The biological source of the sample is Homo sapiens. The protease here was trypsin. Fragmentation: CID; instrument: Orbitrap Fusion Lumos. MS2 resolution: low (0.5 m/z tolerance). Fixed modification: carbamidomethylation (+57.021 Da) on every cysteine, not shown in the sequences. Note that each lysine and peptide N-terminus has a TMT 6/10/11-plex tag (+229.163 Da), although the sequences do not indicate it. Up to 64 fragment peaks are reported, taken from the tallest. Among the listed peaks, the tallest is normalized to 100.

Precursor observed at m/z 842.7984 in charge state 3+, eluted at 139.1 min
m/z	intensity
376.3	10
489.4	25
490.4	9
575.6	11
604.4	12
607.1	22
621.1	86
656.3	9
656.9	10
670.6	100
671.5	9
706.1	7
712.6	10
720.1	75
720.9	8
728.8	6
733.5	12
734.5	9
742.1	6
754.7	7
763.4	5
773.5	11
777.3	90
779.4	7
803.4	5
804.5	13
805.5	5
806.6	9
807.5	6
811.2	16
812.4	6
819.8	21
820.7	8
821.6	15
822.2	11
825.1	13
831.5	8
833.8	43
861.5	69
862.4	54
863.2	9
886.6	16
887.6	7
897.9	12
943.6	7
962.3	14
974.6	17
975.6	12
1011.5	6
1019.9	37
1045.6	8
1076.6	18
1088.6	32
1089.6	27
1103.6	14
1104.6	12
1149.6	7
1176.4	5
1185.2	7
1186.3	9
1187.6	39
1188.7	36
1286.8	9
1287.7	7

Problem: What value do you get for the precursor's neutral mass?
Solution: By the relation M = (m/z − 1.00728) × 3, M is 2525.373 Da.

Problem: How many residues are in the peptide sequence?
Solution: 20 residues.

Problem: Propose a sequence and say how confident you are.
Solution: LNSASAIGCHVVNIGAEDLK
Certainty: very high, 99%
Alternatives: none

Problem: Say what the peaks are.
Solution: 670.6 b11++, 777.3 b13++, 621.1 b10++, 720.1 b12++, 861.5 y6, 833.8 b14++, 1187.6 y9, 1019.9 b18++, 1188.7 y9 isotope, 1088.6 y8, 1089.6 y8 isotope, 489.4 y2, 974.6 y7, 886.6 b7, 962.3 b17++, 1103.6 b9, 804.5 y5, 733.5 y4, 1104.6 b9 isotope, 975.6 y7 isotope, 604.4 y3, 897.9 b16++, 773.5 b6, 712.6 y11++, 376.3 y1, 490.4 y2 isotope, 1286.8 y10, 1287.7 y10 isotope, 943.6 b8, 887.6 b7 isotope, 728.8 y19+++, 805.5 y5 isotope

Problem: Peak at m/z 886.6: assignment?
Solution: You are looking at b7 at m/z 886.6, which corresponds to the first 7 residues (LNSASAI), charge 1+.